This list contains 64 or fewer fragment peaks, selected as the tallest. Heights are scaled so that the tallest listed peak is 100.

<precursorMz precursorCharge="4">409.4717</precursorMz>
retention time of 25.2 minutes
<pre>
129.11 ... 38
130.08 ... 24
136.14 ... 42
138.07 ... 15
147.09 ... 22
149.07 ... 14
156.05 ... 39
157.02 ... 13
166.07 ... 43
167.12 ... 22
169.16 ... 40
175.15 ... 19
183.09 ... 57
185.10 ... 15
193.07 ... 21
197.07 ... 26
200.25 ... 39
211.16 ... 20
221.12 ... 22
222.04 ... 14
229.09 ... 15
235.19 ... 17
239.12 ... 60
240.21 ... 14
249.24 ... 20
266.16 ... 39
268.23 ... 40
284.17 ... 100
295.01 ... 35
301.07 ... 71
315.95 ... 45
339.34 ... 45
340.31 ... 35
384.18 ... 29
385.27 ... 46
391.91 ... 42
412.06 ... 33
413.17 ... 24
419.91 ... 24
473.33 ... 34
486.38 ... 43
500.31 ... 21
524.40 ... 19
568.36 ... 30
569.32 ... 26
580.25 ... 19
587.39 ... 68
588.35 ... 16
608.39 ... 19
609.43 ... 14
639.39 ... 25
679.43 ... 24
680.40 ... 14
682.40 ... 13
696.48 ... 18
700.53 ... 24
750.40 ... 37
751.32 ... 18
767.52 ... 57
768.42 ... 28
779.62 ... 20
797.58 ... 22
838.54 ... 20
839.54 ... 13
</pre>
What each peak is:
136.14  immonium Y
147.09  y1
200.25  b2
284.17  y2
384.18  b7(2+)
385.27  y3
419.91  b8(2+)
486.38  y4
500.31  b4
568.36  y11(2+)
587.39  y5
588.35  y5 M+1
679.43  b6-17
680.40  b6-17 M+1
696.48  b6
700.53  y6
767.52  b7
768.42  b7 M+1
797.58  y7
838.54  b8
839.54  b8 M+1
Hits:
1) AQYHPVAAPLTTTHK (0.99)
Modified residues: none | Formula: C74H115N21O21 | Mass error: +0.0 ppm | Bond coverage: 11 of 14 | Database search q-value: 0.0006 | From protein: Crh-like protein (FOXG_05950, A0A0J9WLB1) | Position in protein: 150-164 | Organism: Fusarium oxysporum | Observed mass: 1633.858 Da

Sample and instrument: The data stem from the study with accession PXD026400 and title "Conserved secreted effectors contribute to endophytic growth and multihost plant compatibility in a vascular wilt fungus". The specimen is from Fusarium oxysporum f. sp. lycopersici 4287. Sample details: strain: 4287; extract: secreted proteins, 3 kDa cutoff concentrate, in-gel trypsin digest. The protease used was trypsin. Instrument of acquisition: LTQ Orbitrap Elite. Fragment masses are of low resolution, good to about 0.5 m/z.